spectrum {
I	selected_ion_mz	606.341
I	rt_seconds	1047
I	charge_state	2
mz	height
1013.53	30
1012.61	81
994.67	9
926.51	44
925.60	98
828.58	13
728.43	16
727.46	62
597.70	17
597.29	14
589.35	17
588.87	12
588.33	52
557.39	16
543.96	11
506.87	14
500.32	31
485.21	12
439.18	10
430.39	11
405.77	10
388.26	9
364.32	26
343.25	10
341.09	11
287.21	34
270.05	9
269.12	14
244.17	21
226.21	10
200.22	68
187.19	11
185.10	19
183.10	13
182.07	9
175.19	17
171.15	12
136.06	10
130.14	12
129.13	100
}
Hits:
#1 AKSPTPSLSPAR (prob. 99%)
Calculated monoisotopic mass: 1210.6670 Da | Matched intensity: 59% | Cleavages seen: 7 of 11 | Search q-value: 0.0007 | Protein: Serine/arginine repetitive matrix protein 1 (Srrm1, Q52KI8) | Position in protein: 830-841 | Species: Mus musculus | Observed mass: 1210.667 Da
Assignments: 175.19 -> y1 | 183.10 -> b2-NH3 | 200.22 -> b2 | 269.12 -> b3-H2O | 287.21 -> b3 | 343.25 -> y3 | 364.32 -> y7²⁺ | 430.39 -> y4 | 485.21 -> b5 | 506.87 -> y10²⁺ | 597.70 -> prec-H2O²⁺ | 727.46 -> y7 | 728.43 -> y7+i | 828.58 -> y8 | 925.60 -> y9 | 926.51 -> y9+i | 994.67 -> y10-H2O | 1012.61 -> y10 | 1013.53 -> y10+i

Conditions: Source species: Mus musculus. Sample conditions: strain: embryonic stem cells; material: nuclear extract; genotype: FLAG-BMAL1 expressing; treatment: anti-FLAG immunoprecipitation; extract: anti-FLAG pull-down, on-bead tryptic digest. Proteins were cut into peptides with trypsin. Measured on LTQ Orbitrap (HCD). Fragments were measured at unit resolution, so match them within 0.5 m/z.